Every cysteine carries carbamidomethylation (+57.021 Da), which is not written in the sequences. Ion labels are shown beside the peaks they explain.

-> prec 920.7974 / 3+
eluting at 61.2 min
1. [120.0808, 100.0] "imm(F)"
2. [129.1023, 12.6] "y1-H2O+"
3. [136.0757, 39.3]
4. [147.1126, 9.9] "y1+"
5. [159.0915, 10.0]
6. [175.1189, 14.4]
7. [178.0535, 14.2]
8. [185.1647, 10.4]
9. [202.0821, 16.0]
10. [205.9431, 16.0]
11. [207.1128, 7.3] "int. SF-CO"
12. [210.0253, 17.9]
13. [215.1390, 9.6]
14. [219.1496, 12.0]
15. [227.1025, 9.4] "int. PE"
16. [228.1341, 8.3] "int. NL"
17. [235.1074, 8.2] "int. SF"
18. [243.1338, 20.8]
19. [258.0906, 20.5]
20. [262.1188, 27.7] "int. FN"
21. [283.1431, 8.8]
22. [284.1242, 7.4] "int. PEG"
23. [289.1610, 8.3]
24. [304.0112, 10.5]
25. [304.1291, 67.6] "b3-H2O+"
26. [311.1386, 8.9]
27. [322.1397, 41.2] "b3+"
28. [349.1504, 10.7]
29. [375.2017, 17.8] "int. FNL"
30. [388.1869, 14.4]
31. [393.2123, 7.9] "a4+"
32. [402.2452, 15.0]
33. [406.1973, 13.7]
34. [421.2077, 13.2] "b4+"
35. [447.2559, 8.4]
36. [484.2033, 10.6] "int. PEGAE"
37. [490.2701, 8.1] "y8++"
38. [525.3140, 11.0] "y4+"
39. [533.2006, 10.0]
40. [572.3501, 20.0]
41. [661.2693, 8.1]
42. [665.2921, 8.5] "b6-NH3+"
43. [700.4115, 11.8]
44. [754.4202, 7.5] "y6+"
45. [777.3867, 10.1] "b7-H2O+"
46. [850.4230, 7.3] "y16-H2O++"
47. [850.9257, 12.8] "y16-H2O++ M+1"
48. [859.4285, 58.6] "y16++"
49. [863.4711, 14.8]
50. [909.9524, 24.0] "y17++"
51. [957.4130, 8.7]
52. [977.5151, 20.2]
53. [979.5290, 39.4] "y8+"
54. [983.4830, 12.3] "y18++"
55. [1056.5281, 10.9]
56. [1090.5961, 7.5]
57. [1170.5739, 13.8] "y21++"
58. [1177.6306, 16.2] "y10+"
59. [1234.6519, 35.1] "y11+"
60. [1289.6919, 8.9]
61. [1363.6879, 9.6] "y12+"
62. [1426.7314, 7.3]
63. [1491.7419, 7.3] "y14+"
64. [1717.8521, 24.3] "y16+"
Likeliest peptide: SSFVFNLFTPEGAEGPTPQTQHQLK, probability 99%
Modifications: none | Chemical formula: C125H186N32O39 | Precursor mass error: +5.4 ppm | Explained intensity: 60% | Backbone bonds with an ion: 13 of 24 | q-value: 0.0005 | Protein's organism: Homo sapiens | Neutral mass: 2759.370 Da | Cleavage: one end was not made by the enzyme | Order not fixed by the main ion series: S1-F3, F5-L7, P10-E11, G12-A13, P16-T17, P18-Q19, T20-Q21, H22-L24

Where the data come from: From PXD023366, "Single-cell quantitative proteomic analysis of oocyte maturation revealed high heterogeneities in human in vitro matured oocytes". The analysed material came from Homo sapiens. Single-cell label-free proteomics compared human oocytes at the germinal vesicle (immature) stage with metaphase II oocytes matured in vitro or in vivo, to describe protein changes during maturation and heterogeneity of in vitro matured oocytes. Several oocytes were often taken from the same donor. Single oocytes lysed in RapiGest, reduced with DTT, alkylated with iodoacetamide, digested with trypsin, desalted on StageTips; label-free LC-MS/MS on a Q Exactive HF. The sample: material: oocyte (single cell); time: metaphase II; treatment: in vitro maturation. Enzyme used for proteolysis: trypsin. Fragmentation by HCD; spectra measured on Q Exactive HF.